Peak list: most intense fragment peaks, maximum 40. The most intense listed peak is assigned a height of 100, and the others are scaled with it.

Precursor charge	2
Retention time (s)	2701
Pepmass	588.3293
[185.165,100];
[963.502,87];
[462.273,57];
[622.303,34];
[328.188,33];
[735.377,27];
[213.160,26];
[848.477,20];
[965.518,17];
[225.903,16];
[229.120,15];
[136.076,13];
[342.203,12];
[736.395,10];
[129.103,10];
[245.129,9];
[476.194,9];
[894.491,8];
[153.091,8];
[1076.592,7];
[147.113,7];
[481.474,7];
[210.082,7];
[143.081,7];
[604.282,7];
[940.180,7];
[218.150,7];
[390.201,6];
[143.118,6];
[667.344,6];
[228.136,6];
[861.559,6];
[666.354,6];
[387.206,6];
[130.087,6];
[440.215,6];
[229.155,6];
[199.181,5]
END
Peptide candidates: {"VIDLLC[+57.0215]PFAK": 0.99}
Calculated monoisotopic mass: 1174.6420 Da
Precursor error: +1.7 ppm
Intensity explained: 70%
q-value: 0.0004
Observed mass: 1174.644 Da
Stretches of unproven order: P7-F8
Peak identities: y1 +K = 147.113; y2 +A = 218.150; y4 +PF = 462.273; y5 +C[+57.0215] = 622.303; y7 +LL = 848.477; y8 +D = 963.502; y9 +I = 1076.592; b2 +VI = 213.160; b3 +D = 328.188; y1-H2O = 129.103; y1-NH3 = 130.087; a2 = 185.165; internal-ID = 229.120; internal-PF = 245.129; internal-IDL = 342.203; internal-LLC[+57.0215] = 387.206; internal-C[+57.0215]PFA = 476.194

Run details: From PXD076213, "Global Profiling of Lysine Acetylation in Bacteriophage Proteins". The peptides result from digestion with trypsin. Instrument: Q Exactive HF; fragmentation: HCD.